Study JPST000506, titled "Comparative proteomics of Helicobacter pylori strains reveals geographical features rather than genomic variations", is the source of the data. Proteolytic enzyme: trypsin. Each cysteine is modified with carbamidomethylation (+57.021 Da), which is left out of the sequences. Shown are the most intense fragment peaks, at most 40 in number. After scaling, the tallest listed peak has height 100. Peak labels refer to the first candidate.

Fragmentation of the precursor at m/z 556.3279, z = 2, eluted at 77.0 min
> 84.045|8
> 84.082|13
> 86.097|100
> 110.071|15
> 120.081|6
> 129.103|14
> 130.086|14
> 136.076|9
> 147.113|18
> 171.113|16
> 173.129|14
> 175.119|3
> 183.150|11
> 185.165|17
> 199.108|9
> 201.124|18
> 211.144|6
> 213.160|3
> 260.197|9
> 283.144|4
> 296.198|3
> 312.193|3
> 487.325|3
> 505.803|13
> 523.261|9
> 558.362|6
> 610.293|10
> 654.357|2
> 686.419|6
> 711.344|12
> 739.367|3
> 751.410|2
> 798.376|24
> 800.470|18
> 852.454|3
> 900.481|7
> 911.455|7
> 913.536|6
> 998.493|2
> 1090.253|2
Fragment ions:
147.113	y1 +K
260.197	y2 +L
487.325	y4 +NI
558.362	y5 +A
686.419	y6 +Q
800.470	y7 +N
913.536	y8 +L
505.803	y9++ +P
199.108	b2 +TP
312.193	b3 +L
739.367	b7
852.454	b8 +I
129.103	y1-H2O
130.086	y1-NH3
171.113	a2
183.150	internal PL-CO
211.144	internal PL
84.045	immonium Q-NH3
84.082	immonium K-NH3
86.097	immonium L/I
Putative peptide: TPLNQANILK
Confidence: secure
Modifications: none
Error: +1.4 ppm
Explained intensity: 62%
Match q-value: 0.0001
From protein: S-adenosylmethionine:tRNA ribosyltransferase-isomerase (queA, A0AAW8XB53)
Species: Helicobacter pylori
Measured neutral mass: 1110.641 Da